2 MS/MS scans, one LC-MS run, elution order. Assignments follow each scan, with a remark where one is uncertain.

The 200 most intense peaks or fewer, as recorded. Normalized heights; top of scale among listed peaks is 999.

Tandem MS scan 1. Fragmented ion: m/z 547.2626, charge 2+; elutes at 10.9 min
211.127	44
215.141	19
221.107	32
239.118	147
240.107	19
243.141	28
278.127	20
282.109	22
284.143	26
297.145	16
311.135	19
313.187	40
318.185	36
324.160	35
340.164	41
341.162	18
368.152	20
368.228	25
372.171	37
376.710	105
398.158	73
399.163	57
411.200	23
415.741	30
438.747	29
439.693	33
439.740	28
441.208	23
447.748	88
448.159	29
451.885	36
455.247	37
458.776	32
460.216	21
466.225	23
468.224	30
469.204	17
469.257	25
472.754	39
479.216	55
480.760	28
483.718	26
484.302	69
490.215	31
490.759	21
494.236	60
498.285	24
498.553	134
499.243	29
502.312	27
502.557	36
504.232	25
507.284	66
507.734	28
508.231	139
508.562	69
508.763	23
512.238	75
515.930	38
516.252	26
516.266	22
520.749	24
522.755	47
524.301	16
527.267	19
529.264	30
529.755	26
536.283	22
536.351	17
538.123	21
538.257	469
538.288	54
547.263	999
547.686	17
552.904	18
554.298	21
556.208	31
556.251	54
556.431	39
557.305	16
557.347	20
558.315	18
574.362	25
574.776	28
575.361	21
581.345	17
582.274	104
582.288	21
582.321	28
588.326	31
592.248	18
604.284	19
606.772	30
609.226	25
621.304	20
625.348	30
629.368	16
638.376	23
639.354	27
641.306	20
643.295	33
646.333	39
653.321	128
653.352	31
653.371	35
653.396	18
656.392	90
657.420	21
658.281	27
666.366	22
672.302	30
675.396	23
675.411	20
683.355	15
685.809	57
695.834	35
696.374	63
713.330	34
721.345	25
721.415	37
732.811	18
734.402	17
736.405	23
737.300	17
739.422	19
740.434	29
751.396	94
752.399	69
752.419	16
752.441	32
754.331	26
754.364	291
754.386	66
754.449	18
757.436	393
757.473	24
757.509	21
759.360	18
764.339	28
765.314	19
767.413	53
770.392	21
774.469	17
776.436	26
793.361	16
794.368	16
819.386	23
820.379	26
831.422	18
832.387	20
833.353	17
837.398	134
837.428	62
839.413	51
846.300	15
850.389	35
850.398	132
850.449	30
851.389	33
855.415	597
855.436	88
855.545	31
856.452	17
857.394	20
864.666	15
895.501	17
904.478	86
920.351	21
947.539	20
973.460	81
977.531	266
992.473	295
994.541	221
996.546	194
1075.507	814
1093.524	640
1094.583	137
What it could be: unknown

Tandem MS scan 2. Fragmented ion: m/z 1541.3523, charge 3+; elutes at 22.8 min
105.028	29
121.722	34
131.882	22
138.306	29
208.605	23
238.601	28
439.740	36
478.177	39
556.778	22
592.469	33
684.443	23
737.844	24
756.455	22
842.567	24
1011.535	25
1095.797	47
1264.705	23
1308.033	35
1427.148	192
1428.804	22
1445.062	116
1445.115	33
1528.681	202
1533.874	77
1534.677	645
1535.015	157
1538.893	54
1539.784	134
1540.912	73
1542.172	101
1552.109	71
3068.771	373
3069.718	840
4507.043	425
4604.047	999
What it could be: no peptide assigned

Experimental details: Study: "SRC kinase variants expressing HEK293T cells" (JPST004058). The sample was prepared from Homo sapiens. Lysate digested with EasyPep Mini kit; phosphopeptides enriched with High-Select TiO2 kit; LC-MS/MS. The sample: strain: HEK293T; material: cell lysate; extract: TiO2 phosphopeptide enrichment. Proteolytic enzyme: trypsin.